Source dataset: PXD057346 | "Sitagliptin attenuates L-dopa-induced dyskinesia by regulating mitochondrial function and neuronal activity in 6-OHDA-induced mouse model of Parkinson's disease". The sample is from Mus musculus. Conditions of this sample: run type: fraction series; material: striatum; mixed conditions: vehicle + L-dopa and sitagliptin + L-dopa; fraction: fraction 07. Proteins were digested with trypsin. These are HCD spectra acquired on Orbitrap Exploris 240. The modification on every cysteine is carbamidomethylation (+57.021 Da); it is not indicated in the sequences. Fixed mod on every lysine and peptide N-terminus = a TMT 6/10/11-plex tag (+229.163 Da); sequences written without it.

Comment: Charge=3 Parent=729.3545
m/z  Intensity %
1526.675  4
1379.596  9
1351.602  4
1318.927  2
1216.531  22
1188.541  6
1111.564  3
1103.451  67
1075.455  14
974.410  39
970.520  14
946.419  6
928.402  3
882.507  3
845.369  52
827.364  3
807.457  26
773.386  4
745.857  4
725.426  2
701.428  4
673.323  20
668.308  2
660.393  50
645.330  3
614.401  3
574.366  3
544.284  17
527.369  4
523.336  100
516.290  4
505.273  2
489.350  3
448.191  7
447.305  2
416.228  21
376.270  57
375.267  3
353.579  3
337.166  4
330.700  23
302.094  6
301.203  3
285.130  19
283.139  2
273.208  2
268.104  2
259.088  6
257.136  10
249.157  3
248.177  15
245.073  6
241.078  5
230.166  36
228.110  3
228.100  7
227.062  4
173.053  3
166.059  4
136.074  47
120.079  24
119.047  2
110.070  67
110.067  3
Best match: ADQEGDEELYFHFK (99%)
Chemical formula: C94[13C]8H146N20[15N]2O31
Theoretical neutral mass: 2185.0733 Da
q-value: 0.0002
Protein match: Ephrin type-A receptor 7 (Epha7, Q61772)
Position in protein: 588-601
Taxon: Mus musculus
Observed mass: 2185.042 Da
Ions assigned:
imm. H: 110.070
imm. F: 120.079
imm. Y: 136.074
int GD: 173.053
int DE-H2O: 227.062
cleaved tag: 230.166
int EE-H2O: 241.078
int DE: 245.073
int FH-CO: 257.136
int EE: 259.088
a1: 273.208
int FH: 285.130
b1: 301.203
int EGD: 302.094
y3^2: 330.700
y1: 376.270
b2: 416.228
int YFH: 448.191
a3: 516.290
y2: 523.336
b3: 544.284
a4: 645.330
y3: 660.393
b4: 673.323
y4: 807.457
b6-H2O: 827.364
b6: 845.369
a7: 946.419
y5: 970.520
b7: 974.410
a8: 1075.455
b8: 1103.451
a9: 1188.541
b9: 1216.531
a10: 1351.602
b10: 1379.596